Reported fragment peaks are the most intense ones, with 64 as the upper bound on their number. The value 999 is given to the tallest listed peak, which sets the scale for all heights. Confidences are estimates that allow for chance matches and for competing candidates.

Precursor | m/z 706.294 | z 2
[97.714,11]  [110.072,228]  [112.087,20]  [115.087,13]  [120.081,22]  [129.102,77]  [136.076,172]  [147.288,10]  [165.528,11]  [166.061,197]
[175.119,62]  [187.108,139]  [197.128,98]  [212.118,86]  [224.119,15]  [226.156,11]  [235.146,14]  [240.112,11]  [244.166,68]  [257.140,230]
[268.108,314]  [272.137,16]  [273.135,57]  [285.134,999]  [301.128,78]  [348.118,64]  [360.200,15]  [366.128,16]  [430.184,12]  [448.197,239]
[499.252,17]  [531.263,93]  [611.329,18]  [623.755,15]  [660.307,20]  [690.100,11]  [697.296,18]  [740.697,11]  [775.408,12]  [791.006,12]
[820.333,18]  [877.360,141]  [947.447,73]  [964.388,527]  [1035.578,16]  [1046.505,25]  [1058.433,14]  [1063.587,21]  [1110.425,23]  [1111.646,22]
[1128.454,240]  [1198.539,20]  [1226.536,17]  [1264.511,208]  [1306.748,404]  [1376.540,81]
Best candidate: FHYSGC[+57.0215]EGNANR (0.99)
PTMs: carbamidomethylation on C6; Formula: C58H82N20O20S; Bond coverage: 9 of 11; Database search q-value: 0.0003; Neutral mass: 1410.573 Da; Order not shown by the fragments: G8-N9, A10-N11
Identified fragments:
| m/z | ion |
|---|---|
| 285.134 | b2 |
| 964.388 | y9 |
| 448.197 | b3 |
| 257.140 | a2 |
| 110.072 | immonium H |
| 1264.511 | y11 |
| 136.076 | immonium Y |
| 877.360 | y8 |
| 531.263 | y5 |
| 301.128 | int. HY |
| 175.119 | y1 |
| 273.135 | int. HY-CO |
| 1110.425 | y10-NH3 |
| 120.081 | immonium F |
| 112.087 | immonium R-NH3 |
| 660.307 | y6 |
| 820.333 | y7 |
| 272.137 | y2-NH3 |
| 623.755 | y11-H2O++ |
| 360.200 | y3 |
| 430.184 | b3-H2O |

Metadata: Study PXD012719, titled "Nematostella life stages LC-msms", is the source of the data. Origin (species): Nematostella vectensis. Proteins were subjected to digestion with trypsin. Which instrument? Q Exactive. Processing: isotope clusters collapsed and converted to charge 1; other peaks left as measured.